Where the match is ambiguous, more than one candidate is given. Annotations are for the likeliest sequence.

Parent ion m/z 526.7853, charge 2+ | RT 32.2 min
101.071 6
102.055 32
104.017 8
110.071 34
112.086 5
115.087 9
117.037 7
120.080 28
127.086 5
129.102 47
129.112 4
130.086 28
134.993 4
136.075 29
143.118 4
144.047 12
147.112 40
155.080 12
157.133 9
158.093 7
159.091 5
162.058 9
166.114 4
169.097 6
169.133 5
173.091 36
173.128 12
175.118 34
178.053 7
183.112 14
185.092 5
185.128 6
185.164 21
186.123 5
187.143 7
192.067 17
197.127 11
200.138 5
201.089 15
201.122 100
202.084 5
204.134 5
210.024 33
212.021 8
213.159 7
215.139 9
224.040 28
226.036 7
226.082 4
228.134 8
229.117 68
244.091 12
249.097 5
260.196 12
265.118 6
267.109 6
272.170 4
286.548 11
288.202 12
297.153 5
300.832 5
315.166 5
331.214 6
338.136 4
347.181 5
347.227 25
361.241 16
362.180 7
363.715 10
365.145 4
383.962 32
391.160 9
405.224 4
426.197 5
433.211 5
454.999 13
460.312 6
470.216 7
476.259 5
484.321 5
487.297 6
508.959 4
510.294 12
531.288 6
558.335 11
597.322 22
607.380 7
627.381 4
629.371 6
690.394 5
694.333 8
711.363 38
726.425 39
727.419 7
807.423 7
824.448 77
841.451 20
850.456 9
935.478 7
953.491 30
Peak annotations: {"147.11": "y1", "260.20": "y2", "347.23": "y3", "510.29": "y4", "597.32": "y5", "711.36": "y6", "824.45": "y7", "953.49": "y8", "229.12": "b2", "129.10": "y1-H2O", "130.09": "y1-NH3", "694.33": "y6-NH3", "347.18": "y6-H2O^2+", "807.42": "y7-NH3", "935.48": "y8-H2O", "201.12": "a2", "297.15": "internal LNS-H2O", "315.17": "internal LNS", "338.14": "internal SYS", "365.15": "internal NSY", "102.06": "imm E", "136.08": "imm Y"}
ID: VELNSYSLK, confident, 99%
Chemical formula: C47H77N11O16
Calculated mass: 1051.5550 Da
Explained intensity: 43%
Backbone bonds with an ion: 8 of 8
Precursor neutral mass: 1051.556 Da
Order taken from the database: none

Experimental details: Proteins were subjected to digestion with trypsin. Mass spectrometer: Q Exactive HF.